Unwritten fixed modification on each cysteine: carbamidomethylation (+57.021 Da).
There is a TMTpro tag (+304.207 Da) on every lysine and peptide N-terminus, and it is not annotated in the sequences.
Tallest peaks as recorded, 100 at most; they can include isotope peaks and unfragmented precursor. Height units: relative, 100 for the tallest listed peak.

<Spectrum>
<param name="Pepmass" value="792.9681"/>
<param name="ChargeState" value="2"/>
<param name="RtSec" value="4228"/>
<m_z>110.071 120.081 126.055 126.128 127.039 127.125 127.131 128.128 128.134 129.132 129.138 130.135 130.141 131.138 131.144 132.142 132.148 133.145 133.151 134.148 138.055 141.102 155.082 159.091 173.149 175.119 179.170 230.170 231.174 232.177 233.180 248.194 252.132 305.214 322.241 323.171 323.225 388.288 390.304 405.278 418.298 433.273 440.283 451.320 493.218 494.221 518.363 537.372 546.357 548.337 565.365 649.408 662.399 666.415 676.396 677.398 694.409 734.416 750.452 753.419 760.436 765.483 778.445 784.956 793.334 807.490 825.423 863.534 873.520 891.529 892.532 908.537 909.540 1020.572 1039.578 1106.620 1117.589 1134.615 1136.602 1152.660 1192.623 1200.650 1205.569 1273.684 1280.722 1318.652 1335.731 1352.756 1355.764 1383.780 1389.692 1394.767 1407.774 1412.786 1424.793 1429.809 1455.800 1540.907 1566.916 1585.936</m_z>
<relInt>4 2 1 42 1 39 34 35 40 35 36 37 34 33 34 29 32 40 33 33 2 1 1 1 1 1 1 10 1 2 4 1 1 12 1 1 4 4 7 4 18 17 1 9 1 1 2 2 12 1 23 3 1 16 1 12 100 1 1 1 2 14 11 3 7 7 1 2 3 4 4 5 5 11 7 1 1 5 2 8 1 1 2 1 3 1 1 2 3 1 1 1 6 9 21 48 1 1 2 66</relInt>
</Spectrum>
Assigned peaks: 451.320 y_1+, 565.365 y_2+, 694.409 y_3+, 807.490 y_4+, 908.537 y_5+, 1039.578 y_6+, 1152.660 y_7+, 433.273 b_1+, 546.357 b_2+, 677.398 b_3+, 778.445 b_4+, 891.529 b_5+, 1020.572 b_6+, 1134.615 b_7+, 548.337 y_2-NH3+, 676.396 y_3-H2O+, 760.436 b_4-H2O+, 873.520 b_5-H2O+, 1117.589 b_7-NH3+, 405.278 a_1+, 518.363 a_2+, 649.408 a_3+, 750.452 a_4+, 863.534 a_5+, 1106.620 a_7+, 305.214 tag ion, 126.128 reporter ion, 127.125 reporter ion, 127.131 reporter ion, 128.128 reporter ion, 128.134 reporter ion, 129.132 reporter ion, 129.138 reporter ion, 130.135 reporter ion, 130.141 reporter ion, 131.138 reporter ion, 131.144 reporter ion, 132.142 reporter ion, 132.148 reporter ion, 133.145 reporter ion, 133.151 reporter ion, 134.148 reporter ion, 909.540 y_5+ iso1
Top hit: QLMTLENK (confidence 0.99)
Mods: only the fixed ones; Calculated mass: 1583.9202 Da; Mass error: +0.9 ppm; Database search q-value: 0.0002; Source protein: Serine/threonine-protein kinase TAO1 (Taok1, O88664); Position in protein: 477-484

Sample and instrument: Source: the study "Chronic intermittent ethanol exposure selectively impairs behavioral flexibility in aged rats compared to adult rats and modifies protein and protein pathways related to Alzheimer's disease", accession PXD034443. Species: Rattus norvegicus. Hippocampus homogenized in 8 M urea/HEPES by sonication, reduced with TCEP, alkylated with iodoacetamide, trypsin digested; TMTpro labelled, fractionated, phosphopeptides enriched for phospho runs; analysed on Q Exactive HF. Sample details: material: hippocampus; time: young adult (8 weeks old at start); tmt mix: ethanol gavage and water gavage rats; fraction: 9. Proteins were digested with trypsin. Note that the instrument was Q Exactive HF.